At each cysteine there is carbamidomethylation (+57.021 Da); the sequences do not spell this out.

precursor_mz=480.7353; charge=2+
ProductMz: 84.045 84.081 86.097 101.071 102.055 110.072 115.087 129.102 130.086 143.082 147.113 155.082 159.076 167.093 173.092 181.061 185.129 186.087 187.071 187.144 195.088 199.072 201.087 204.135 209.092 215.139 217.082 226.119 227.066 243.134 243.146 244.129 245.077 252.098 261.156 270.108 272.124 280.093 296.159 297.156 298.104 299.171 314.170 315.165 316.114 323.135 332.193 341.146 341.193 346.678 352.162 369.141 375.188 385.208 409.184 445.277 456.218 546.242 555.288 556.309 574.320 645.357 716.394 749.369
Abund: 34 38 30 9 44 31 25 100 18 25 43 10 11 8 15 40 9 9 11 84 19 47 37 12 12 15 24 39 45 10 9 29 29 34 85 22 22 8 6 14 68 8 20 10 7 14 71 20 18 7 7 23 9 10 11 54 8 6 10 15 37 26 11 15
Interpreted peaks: y1 +K 147.113, y2 +N 261.156, y3 +A 332.193, y4 +L 445.277, y5 +E 574.320, y6 +A 645.357, y7 +A 716.394, b2 +ED 245.077, b3 +A 316.114, y1-H2O 129.102, y1-NH3 130.086, y2-H2O 243.146, y2-NH3 244.129, y3-NH3 315.165, y5-H2O 556.309, b2-H2O 227.066, b3-H2O 298.104, b4-H2O 369.141, a1 102.055, a2 217.082, int. AA-CO 115.087, int. AA 143.082, int. DA-CO 159.076, int. AE-CO 173.092, int. LA 185.129, int. AN 186.087, int. DA 187.071, int. AE 201.087, int. EL-CO 215.139, int. EL 243.134, int. AAE 272.124, int. AEL-H2O 296.159, int. LAN 299.171, int. AEL 314.170, int. AAEL 385.208, imm(E-H2O) 84.045, imm(K-NH3) 84.081, imm(L/I) 86.097
Interpretation: EDAAELANK
Confidence: 99%
Formula: C39H65N11O17; Precursor mass error: +0.1 ppm; Share of listed intensity explained: 68%; Cleavages seen: 7 of 8; Precursor neutral mass: 959.456 Da; Residues the ladder does not order: E1-D2

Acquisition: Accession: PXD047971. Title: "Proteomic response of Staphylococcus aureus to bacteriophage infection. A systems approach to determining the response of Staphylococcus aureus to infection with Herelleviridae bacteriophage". Organism of origin: Staphylococcus aureus. Sample conditions: strain: SA191REV (sequence type 239); material: cells; medium: LB. Peptides were generated by digestion with trypsin. Instrument | Q Exactive HF.